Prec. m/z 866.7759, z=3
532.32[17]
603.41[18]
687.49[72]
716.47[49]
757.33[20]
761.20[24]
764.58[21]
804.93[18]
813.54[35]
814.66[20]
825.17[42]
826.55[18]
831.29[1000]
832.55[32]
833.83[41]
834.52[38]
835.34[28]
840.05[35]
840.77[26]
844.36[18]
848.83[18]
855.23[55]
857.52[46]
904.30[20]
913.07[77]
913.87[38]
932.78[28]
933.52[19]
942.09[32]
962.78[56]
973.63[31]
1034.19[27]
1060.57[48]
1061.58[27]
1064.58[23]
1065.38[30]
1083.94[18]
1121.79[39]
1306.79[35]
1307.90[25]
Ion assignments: {"532.32": "y4", "603.41": "y5", "716.47": "y6", "813.54": "b17^2", "913.07": "y18^2", "942.09": "b20^2", "962.78": "y19^2", "973.63": "y9", "1034.19": "b22^2", "1060.57": "y10", "1061.58": "y10 isotope", "1064.58": "y21^2", "1121.79": "y22^2"}
Peptide: VGEANGFVSAPVHSSVSGTVIAVEER
How sure: good, 90%
Modifications: none; Neutral mass: 2597.306 Da

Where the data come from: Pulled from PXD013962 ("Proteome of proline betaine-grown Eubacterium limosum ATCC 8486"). The sample comes from Eubacterium limosum. Sample conditions: strain: ATCC 8486; material: cells; medium: defined medium with 50 mM proline betaine; treatment: growth substrate proline betaine. Digestion enzyme: trypsin. Measured on Orbitrap Fusion. MS2 resolution: low (0.5 m/z tolerance).